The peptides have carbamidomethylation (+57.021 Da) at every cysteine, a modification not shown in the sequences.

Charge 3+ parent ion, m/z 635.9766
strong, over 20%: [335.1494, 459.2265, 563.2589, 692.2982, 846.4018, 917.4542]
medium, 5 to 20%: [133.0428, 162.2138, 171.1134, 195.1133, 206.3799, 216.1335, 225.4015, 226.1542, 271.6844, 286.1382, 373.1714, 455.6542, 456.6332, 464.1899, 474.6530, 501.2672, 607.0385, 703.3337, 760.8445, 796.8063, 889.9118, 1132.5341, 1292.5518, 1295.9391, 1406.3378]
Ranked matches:
#1 KSGIDICSQPKEVECR - confident
Chemical formula: C77H132N24O28S2 | Calculated mass: 1904.9084 Da | Mass error: -0.2 ppm | Explained intensity: 72% | Backbone bonds with an ion: 10 of 15 | Observed mass: 1904.908 Da
Peak annotations: 335.1494 y2; 464.1899 y3; 563.2589 y4; 692.2982 y5; 917.4542 y7; 459.2265 y7²⁺; 1132.5341 y9; 1292.5518 y10; 703.3337 y11²⁺; 760.8445 y12²⁺; 216.1335 b2; 501.2672 b5; 171.1134 int. GI; 226.1542 int. PK; 286.1382 int. GID; 373.1714 int. SGID; 133.0428 immonium C(cam)

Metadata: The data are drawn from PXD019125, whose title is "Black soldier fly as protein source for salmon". The sample originates from Salmo salar. The sample: material: skin mucus; time: 7 weeks of feeding. Digested with trypsin. Acquisition details: instrument Q Exactive, fragmentation HCD.